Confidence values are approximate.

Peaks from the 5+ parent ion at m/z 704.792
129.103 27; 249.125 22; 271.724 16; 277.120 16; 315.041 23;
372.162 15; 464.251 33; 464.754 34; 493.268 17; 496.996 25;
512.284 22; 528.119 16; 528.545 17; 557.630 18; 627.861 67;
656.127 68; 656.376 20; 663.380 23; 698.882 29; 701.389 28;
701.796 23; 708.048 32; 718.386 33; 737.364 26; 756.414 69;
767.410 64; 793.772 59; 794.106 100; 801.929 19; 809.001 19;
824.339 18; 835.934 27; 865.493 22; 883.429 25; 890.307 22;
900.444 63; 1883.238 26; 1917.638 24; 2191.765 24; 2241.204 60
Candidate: REEKLEDLKLLFVHVHHLINEYRPHQAR (prob. 0.90)
Modified residues: none | Calculated mass: 3518.9011 Da | Matched intensity: 48% | Source protein: Mediator of RNA polymerase II transcription subunit 7 (MED7, O43513) | Position in protein: 105-132 | Species: Homo sapiens | Precursor neutral mass: 3518.924 Da | Order not shown by the fragments: R1-L5, E6-D7, L8-K9, F12-V15, L18-E21, Y22-R28
Peak annotations:
| m/z | ion |
|---|---|
| 794.106 | y19^3+ isotope |
| 627.861 | b10^2+ |
| 767.410 | y12^2+ |
| 900.444 | b7 |
| 793.772 | y19^3+ |
| 464.754 | y7^2+ isotope |
| 718.386 | y17^3+ |
| 464.251 | y7^2+ |
| 698.882 | y11^2+ |
| 701.389 | parent-17^5+ |
| 835.934 | y13^2+ |
| 883.429 | b7-17 |
| 656.376 | b5 |
| 557.630 | y13^3+ |
| 493.268 | y4-18 |

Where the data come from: Origin (species): Homo sapiens. The protein sample was treated with trypsin for digestion. The data were collected using HCD fragmentation.